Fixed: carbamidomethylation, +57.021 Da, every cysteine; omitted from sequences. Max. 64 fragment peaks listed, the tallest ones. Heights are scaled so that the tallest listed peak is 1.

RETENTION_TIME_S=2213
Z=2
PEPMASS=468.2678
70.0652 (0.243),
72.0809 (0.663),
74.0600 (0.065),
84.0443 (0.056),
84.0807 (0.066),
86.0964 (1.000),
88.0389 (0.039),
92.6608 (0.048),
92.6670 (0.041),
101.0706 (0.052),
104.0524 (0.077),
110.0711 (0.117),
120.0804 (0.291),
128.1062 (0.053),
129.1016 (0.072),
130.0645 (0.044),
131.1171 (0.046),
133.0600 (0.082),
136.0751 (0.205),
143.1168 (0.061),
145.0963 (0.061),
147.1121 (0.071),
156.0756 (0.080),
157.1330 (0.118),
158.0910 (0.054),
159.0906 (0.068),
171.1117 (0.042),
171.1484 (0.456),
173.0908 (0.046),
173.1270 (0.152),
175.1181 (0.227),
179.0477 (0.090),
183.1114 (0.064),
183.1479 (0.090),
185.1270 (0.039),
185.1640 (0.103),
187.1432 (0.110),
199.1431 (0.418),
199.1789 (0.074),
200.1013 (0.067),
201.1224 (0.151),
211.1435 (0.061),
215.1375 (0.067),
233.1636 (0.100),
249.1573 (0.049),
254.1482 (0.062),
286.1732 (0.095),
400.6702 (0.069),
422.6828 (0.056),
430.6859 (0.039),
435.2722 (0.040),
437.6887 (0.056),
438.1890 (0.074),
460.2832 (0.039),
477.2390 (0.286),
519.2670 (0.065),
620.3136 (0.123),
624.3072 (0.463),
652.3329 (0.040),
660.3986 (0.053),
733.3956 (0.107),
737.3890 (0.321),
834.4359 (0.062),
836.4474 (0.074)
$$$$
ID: VVSQSFIR
Confidence: secure, 98%
Explained intensity: 45%; Bond coverage: 5 of 7; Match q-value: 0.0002; Source protein: Tudor domain-containing protein 15 (TDRD15, B5MCY1); Location: 1258-1265; Precursor neutral mass: 934.521 Da
Peak identities: 72.0809: imm V, 84.0443: imm Q-NH3, 86.0964: imm L/I, 101.0706: imm Q, 120.0804: imm F, 158.0910: y1-NH3, 171.1484: a2, 175.1181: y1, 199.1431: b2, 286.1732: b3, 435.2722: y3, 737.3890: y6, 836.4474: y7

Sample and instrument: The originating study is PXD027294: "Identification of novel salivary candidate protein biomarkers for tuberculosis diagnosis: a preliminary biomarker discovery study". Taxon: Homo sapiens. Sample details: material: saliva. Proteins were subjected to digestion with trypsin. The instrument was Q Exactive, and the fragmentation method was HCD.